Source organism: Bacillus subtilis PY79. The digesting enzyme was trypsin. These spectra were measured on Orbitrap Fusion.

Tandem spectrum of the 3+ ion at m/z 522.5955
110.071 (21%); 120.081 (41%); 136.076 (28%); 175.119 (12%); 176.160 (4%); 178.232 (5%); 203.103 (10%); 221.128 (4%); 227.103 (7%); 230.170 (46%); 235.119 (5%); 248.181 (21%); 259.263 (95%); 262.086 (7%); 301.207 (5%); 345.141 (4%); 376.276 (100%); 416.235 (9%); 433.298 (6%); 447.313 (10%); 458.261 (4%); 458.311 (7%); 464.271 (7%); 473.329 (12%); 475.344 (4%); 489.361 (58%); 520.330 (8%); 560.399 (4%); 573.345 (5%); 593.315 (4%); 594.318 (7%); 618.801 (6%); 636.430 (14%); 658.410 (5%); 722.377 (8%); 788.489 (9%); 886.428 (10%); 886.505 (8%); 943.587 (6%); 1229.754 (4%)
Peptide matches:
#1 TENM[Oxidation]SYSTFIK[TMT6plex]	medium, 65%
Peaks accounted for:
y1	376.276
y2	489.361
whole tag	230.170
immonium F	120.081
immonium Y	136.076
y3	636.430
a2	203.103
NM[Oxidation] internal	262.086
b3	345.141